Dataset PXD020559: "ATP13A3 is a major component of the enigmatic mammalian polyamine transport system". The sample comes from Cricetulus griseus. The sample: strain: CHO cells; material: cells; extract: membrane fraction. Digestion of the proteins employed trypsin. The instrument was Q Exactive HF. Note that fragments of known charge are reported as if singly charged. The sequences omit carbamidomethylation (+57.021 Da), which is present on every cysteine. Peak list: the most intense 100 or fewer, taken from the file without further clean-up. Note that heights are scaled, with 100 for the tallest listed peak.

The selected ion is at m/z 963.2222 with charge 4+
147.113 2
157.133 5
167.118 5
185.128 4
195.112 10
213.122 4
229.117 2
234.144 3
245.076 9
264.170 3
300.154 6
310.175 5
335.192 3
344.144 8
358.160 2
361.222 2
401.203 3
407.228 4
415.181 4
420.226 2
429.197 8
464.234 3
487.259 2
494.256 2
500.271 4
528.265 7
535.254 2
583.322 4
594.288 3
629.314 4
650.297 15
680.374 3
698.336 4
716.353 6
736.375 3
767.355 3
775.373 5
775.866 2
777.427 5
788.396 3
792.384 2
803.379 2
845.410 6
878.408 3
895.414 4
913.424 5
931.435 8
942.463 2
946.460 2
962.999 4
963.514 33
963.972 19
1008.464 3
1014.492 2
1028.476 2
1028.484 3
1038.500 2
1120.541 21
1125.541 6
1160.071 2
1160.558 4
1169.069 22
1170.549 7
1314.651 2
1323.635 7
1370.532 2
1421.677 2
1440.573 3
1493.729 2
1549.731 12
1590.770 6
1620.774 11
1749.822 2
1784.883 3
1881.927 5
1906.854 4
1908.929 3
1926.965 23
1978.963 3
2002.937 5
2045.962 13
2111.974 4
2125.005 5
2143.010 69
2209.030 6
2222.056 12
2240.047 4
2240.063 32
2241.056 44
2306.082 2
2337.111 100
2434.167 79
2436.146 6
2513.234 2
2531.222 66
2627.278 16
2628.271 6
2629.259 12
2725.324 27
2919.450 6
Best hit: ALDEVTSSQPPPPPPPPPPAQEAPESTTRLDGEETSK, very high
Modifications: none; Molecular formula: C166H261N43O62; Calculated monoisotopic mass: 3848.8592 Da; Mass error: +0.1 ppm; Bonds covered: 26 of 36; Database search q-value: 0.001; Order not shown by the fragments: A1-L2, P19-Q21, P24-E25, S26-R29, L30-D31, G32-E33
Annotation:
* 147.113 = y1
* 234.144 = y2
* 335.192 = y3
* 464.234 = y4
* 650.297 = y6
* 878.408 = y8
* 1323.635 = y12
* 1549.731 = y14
* 775.373 = y14^2
* 1620.774 = y15
* 1749.822 = y16
* 2045.962 = y19
* 2143.010 = y20
* 2240.063 = y21
* 1120.541 = y21^2
* 2337.111 = y22
* 1169.069 = y22^2
* 2434.167 = y23
* 2531.222 = y24
* 1314.651 = y25^2
* 2725.324 = y26
* 2919.450 = y28
* 185.128 = b2
* 300.154 = b3
* 429.197 = b4
* 528.265 = b5
* 629.314 = b6
* 803.379 = b8
* 931.435 = b9
* 1028.484 = b10
* 1125.541 = b11
* 2125.005 = y20-18
* 2222.056 = y21-18
* 1160.558 = y22-17^2
* 167.118 = b2-18
* 698.336 = b7-18
* 913.424 = b9-18
* 157.133 = a2
* 401.203 = a4
* 500.271 = a5
* 195.112 = PP internal
* 229.117 = LD internal
* 245.076 = DE internal
* 344.144 = DEV internal
* 358.160 = LDE internal
* 415.181 = PEST internal
* 420.226 = QPPP internal
* 583.322 = PPPPPP internal
* 594.288 = PPAQEA internal
* 2241.056 = y21 iso1